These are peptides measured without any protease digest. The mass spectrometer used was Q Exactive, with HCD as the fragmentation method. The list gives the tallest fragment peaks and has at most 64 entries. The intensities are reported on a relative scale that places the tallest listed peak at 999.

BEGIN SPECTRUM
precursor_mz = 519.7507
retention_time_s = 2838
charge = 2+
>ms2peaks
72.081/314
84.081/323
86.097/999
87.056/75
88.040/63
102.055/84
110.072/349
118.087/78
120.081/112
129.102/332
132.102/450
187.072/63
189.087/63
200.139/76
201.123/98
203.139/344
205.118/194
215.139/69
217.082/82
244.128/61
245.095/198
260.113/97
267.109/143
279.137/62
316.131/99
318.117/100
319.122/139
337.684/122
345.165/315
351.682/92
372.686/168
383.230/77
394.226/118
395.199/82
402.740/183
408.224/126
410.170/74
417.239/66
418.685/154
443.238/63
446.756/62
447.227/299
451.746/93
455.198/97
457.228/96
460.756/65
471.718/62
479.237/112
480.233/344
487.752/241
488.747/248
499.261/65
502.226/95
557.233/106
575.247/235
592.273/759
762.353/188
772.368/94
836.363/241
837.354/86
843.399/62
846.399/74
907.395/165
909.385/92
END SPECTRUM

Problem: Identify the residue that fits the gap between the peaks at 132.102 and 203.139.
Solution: The residue matching the gap of 71.037 is alanine (A), residue mass 71.037.

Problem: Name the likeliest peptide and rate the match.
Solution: KDFSNPM[+15.9949]AL (secure, 99%)

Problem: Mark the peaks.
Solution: [(84.081, "imm(K-NH3)"), (86.097, "imm(L/I)"), (87.056, "imm(N)"), (88.040, "imm(D)"), (120.081, "imm(F)"), (132.102, "y(1)"), (203.139, "y(2)"), (244.128, "b(2)"), (316.131, "internal PM[+15.9949]A"), (345.165, "b(6)++"), (383.230, "y(4)-CH4SO"), (410.170, "b(7)-NH3++"), (418.685, "b(7)++"), (447.227, "y(4)"), (487.752, "parent-CH4SO++"), (575.247, "b(5)-NH3"), (592.273, "b(5)"), (772.368, "b(7)-CH4SO"), (836.363, "b(7)"), (843.399, "b(8)-CH4SO"), (846.399, "y(8)-CH4SO"), (907.395, "b(8)")]

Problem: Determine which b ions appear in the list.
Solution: b2, b5, b6, b7 and b8.

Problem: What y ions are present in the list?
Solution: y1, y2 and y4.

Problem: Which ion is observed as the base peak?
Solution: The peak at m/z 86.097 is assigned to imm(L/I), which represents the immonium ion of leucine or isoleucine.

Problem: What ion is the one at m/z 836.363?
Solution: The peak at m/z 836.363 is assigned to b(7), which represents the first 7 residues (KDFSNPM), charge 1+.